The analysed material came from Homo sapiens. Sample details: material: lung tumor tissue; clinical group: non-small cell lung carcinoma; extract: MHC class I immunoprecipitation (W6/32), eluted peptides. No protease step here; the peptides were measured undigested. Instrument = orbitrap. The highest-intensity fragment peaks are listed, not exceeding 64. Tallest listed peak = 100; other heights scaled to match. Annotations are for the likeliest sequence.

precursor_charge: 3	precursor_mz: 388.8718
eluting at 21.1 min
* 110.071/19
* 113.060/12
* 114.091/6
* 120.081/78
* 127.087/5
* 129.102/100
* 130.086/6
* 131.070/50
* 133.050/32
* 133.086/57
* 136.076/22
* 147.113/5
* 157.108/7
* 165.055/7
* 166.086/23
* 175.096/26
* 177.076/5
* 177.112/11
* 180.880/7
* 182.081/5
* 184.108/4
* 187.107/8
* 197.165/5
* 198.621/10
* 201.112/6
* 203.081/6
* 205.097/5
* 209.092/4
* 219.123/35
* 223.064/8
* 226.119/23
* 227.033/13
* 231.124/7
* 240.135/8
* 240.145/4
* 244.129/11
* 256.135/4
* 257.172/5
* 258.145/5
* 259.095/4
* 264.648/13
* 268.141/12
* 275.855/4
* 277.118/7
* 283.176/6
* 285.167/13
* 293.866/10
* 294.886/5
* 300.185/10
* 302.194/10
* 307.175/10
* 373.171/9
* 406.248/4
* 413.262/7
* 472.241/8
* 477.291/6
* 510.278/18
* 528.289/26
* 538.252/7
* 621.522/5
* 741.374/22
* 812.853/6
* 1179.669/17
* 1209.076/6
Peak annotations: 120.081 is F immonium | 166.086 is y(1) | 198.621 is b(3)-NH3++ | 256.135 is b(4)-NH3++ | 257.172 is a(2) | 264.648 is b(4)++ | 268.141 is b(2)-NH3 | 277.118 is y(2)-H2O | 285.167 is b(2) | 373.171 is int DKE | 413.262 is b(3) | 472.241 is int VDKE | 510.278 is b(4)-H2O | 528.289 is b(4) | 538.252 is y(4)
Potential peptides:
* RQKDVDKEF, probability 0.99
Modified residues: none | Formula: C50H81N15O17 | Error: +0.1 ppm | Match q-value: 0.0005 | Species: Homo sapiens